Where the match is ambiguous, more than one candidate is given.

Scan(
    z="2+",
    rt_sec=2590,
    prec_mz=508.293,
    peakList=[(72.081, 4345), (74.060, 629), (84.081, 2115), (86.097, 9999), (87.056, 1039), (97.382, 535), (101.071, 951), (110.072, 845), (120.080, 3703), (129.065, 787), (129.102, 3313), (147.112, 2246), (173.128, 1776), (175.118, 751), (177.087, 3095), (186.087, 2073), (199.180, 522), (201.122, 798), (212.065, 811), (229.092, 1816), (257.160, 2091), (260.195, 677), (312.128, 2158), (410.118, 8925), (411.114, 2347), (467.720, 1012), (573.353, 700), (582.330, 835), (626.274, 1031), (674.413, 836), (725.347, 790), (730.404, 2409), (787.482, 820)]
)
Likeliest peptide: NNLTAELLK, 99%
PTMs: none | Monoisotopic mass: 1014.5710 Da | Explained intensity: 39% | Backbone bonds with an ion: 5 of 8 | Species: Saccharomyces cerevisiae | Neutral mass: 1014.571 Da
Annotation:
| m/z | ion |
|---|---|
| 147.11 | y1 |
| 260.20 | y2 |
| 573.35 | y5 |
| 674.41 | y6 |
| 787.48 | y7 |
| 229.09 | b2 |
| 129.10 | y1-18 |
| 212.07 | b2-17 |
| 626.27 | b6-17 |
| 87.06 | a1 |
| 74.06 | immonium T |
| 84.08 | immonium K-17 |
| 86.10 | immonium L/I |

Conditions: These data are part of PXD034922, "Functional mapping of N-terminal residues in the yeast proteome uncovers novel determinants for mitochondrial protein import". Species of origin: Saccharomyces cerevisiae. Conditions of this sample: strain: BY4741; material: cells; genotype: NAT3-protein A tagged; treatment: bait Nat3p (NatB); extract: IgG affinity purification of translating ribosomes (sel-TRAP). Digestion protease: trypsin. Precursors were fragmented using HCD; instrument: Q Exactive.